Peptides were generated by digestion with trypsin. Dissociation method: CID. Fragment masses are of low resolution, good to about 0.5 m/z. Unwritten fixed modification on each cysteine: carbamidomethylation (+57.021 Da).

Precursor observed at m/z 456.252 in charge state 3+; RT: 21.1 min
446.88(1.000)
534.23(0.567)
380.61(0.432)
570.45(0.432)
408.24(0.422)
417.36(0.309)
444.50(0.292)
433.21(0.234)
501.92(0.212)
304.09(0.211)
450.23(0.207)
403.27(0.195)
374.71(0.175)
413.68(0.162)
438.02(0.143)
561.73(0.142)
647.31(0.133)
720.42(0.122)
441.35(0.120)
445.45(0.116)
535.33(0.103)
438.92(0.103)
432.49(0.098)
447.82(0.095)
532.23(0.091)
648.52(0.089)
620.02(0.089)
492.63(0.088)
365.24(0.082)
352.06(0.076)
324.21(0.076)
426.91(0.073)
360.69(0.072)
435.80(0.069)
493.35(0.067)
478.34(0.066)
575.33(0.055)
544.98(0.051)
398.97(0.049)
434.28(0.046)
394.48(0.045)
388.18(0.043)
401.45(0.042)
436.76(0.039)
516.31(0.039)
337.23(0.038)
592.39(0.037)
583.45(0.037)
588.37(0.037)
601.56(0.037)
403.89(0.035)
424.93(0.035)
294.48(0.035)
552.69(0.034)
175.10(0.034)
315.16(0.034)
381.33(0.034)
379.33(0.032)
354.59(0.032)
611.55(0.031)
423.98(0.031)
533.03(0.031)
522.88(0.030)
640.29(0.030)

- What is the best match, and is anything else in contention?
  AGVHLNKLTEER
Probability: 0.99
Also possible: nothing close

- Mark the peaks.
  175.10 y1 | 304.09 y2 | 433.21 y3 | 534.23 y4 | 647.31 y5 | 388.18 y6²⁺ | 501.92 y8²⁺ | 570.45 y9²⁺ | 380.61 y9³⁺ | 620.02 y10²⁺ | 413.68 y10³⁺ | 365.24 b4 | 478.34 b5 | 592.39 b6 | 720.42 b7 | 360.69 b7²⁺ | 417.36 b8²⁺ | 532.23 b10²⁺ | 408.24 b8-H2O²⁺ | 434.28 y3 M+1 | 535.33 y4 M+1

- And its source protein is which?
  Universal stress protein family protein (NWMN_1600, A0A0H3K8R0), residues 49 to 60.

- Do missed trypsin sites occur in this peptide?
  The sequence shows 1: after K7.

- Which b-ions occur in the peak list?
  b4, b5, b6, b7, b8 and b10.

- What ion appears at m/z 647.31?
  m/z 647.31 is y5: the last 5 residues (LTEER), charge 1+.